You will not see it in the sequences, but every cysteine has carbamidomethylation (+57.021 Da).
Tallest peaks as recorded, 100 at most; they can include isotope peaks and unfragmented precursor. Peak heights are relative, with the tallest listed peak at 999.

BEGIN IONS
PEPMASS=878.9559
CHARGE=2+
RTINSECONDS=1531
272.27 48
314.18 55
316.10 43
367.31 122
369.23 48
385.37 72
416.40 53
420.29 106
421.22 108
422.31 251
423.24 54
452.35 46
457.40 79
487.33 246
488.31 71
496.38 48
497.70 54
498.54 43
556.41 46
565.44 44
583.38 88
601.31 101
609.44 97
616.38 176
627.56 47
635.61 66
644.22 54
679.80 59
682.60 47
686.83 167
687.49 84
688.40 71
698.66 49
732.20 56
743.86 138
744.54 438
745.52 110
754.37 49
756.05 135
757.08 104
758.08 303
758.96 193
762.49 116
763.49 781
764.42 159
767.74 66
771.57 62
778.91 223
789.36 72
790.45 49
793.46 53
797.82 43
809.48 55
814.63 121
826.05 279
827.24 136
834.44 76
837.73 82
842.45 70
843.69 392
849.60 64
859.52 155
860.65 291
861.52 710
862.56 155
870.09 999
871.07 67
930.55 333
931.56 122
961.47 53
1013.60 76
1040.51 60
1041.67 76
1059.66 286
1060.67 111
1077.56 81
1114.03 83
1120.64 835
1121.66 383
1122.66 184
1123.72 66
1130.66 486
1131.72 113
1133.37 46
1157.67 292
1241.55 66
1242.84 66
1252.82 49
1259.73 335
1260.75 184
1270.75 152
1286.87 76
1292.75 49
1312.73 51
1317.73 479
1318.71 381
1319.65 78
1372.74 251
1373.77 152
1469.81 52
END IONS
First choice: EAAILEAEADKEAQIR, secure
Modified residues: none; Precursor mass error: -1.7 ppm; Share of listed intensity explained: 38%; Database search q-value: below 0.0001
Peaks accounted for: b3 at 272.27 | b4-18 at 367.31 | b4 at 385.37 | y3 at 416.40 | y4 at 487.33 | y4 isotope at 488.31 | b6-18 at 609.44 | y5 at 616.38 | y12^2 at 686.83 | y6 at 744.54 | y6 isotope at 745.52 | y14^2 at 778.91 | b8-18 at 809.48 | y15^2 at 814.63 | y7-17 at 842.45 | y7 at 859.52 | precursor-18^2 at 870.09 | y8 at 930.55 | y8 isotope at 931.56 | b10 at 1013.60 | y9-18 at 1041.67 | y9 at 1059.66 | y9 isotope at 1060.67 | y10 at 1130.66 | y10 isotope at 1131.72 | y11 at 1259.73 | y11 isotope at 1260.75 | b12 at 1270.75 | y12 at 1372.74 | y12 isotope at 1373.77 | b14 at 1469.81

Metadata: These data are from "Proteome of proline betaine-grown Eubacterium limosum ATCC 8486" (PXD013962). The sample analysed here came from Eubacterium limosum. The sample: strain: ATCC 8486; material: cells; medium: defined medium with 50 mM proline betaine; treatment: growth substrate proline betaine. Digestion: trypsin. Instrument for these spectra: Orbitrap Fusion. Expect fragment mass errors of up to 0.5 m/z.